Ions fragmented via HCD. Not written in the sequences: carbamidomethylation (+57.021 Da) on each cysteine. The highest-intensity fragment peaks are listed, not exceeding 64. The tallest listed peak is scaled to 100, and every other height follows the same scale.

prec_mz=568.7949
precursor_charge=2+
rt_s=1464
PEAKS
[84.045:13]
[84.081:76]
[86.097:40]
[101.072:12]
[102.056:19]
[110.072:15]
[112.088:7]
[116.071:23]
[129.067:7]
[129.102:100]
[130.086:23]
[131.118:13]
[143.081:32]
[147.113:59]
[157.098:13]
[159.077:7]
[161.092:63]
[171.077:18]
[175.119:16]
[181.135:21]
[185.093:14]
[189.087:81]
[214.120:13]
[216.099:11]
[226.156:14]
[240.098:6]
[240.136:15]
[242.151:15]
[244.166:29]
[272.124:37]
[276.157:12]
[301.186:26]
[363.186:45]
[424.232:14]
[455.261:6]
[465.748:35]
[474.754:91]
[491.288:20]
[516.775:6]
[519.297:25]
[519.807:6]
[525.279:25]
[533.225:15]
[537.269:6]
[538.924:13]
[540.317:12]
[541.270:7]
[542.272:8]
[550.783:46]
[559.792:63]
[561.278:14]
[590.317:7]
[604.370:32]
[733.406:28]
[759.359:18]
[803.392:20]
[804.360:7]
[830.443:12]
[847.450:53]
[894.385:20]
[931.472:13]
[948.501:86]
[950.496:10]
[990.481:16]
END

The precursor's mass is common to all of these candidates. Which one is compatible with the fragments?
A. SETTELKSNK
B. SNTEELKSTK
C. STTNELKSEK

C: STTNELKSEK.

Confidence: 0.99
Matched peaks: 129.102 [y1-H2O] | 474.754 [y8^2] | 948.501 [y8] | 189.087 [b2] | 84.081 [imm(K-NH3)] | 161.092 [a2] | 559.792 [p-H2O^2] | 147.113 [y1] | 847.450 [y7] | 363.186 [y3] | 86.097 [imm(L/I)] | 272.124 [b3-H2O] | 465.748 [y8-H2O^2] | 604.370 [y5] | 733.406 [y6] | 525.279 [y9^2] | 130.086 [y1-NH3] | 491.288 [y4] | 102.056 [imm(E)] | 171.077 [b2-H2O] | 990.481 [b9] | 533.225 [b5] | 424.232 [y7^2] | 931.472 [y8-NH3] | 84.045 [imm(E-H2O)] | 276.157 [y2] | 216.099 [internal-TN]